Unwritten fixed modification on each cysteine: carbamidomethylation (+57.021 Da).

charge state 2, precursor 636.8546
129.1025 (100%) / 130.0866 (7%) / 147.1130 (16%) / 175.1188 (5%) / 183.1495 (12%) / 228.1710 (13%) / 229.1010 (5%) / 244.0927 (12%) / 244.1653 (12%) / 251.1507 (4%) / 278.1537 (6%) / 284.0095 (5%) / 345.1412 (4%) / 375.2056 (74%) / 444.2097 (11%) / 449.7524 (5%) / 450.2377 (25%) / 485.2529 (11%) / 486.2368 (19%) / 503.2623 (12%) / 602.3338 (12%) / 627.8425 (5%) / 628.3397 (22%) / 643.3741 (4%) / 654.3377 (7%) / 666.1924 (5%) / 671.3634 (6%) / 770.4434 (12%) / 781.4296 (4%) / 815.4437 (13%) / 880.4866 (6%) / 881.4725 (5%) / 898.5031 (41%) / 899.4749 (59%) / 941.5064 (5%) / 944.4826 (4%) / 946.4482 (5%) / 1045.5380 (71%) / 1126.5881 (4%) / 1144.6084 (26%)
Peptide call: KVTENVVQPMK, secure, 99%
Mods: none | Formula: C55H97N15O17S | Calculated mass: 1271.6908 Da | Error: +3.1 ppm | Intensity explained: 79% | Bonds covered: 9 of 10 | Taxon: Homo sapiens | Order not shown by the fragments: N5-V6
Fragment matches: y1-H2O = 129.10; y1-NH3 = 130.09; y1 = 147.11; b2 = 228.17; PM internal = 229.10; EN internal = 244.09; y2 = 278.15; TEN internal = 345.14; y3 = 375.21; VTEN internal = 444.21; b8 2+ = 449.75; y4-H2O = 485.25; y4-NH3 = 486.24; y4 = 503.26; y5 = 602.33; prec-H2O 2+ = 627.84; prec-NH3 2+ = 628.34; a6 = 643.37; b6-NH3 = 654.34; b6 = 671.36; b7 = 770.44; y7 = 815.44; b8-H2O = 880.49; b8-NH3 = 881.47; b8 = 898.50; y8 = 944.48; y9 = 1045.54; b10 = 1126.59; y10 = 1144.61

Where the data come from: Material from Homo sapiens was analysed. Peptides were fragmented with HCD.